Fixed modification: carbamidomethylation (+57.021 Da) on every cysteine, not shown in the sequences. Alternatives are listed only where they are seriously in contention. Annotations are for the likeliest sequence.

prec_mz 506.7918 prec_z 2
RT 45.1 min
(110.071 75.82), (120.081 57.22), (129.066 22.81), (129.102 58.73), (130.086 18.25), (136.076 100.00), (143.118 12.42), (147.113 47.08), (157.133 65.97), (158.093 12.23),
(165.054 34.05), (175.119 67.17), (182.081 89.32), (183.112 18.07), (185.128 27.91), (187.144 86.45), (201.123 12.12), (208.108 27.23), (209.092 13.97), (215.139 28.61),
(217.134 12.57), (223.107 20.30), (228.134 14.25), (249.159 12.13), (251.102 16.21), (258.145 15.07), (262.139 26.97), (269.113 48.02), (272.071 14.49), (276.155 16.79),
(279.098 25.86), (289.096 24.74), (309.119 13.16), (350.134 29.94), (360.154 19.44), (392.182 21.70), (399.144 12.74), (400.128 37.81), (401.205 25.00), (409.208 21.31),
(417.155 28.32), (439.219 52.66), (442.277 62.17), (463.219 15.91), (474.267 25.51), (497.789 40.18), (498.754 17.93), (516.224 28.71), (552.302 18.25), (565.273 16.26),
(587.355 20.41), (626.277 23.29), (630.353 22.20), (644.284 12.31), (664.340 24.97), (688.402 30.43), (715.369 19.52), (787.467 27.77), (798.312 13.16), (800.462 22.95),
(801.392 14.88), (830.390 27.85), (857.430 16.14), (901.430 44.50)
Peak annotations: 175.119 -> y1 +R | 474.267 -> y4 +EVA | 587.355 -> y5 +I | 688.402 -> y6 +T | 787.467 -> y7 +V | 158.093 -> y1-NH3 | 208.108 -> b2-H2O | 209.092 -> b2-NH3 | 409.208 -> b4-NH3 | 497.789 -> precursor-H2O++
Call: QPVTIEVAR
Estimated probability: 0.90
Modified residues: none; Elemental formula: C44H77N13O14; Precursor mass error: -2.2 ppm; Bonds covered: 5 of 8; Protein: DEAD-box ATP-dependent RNA helicase RhpA (rhlE, Q1LK67); Location: 278-286
Apparently also in the isolation window: IADYIYEK (2+, m/z 507.76): 147.113 -> y1 | 185.128 -> b2 | 276.155 -> y2 | 439.219 -> y3 | 463.219 -> b4 | 552.302 -> y4 | 715.369 -> y5 | 830.390 -> y6 | 901.430 -> y7

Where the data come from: The sample derives from Cupriavidus metallidurans CH34. Digestion protease: trypsin. The fragmentation method was HCD, and the measurements were made on Orbitrap Exploris 480.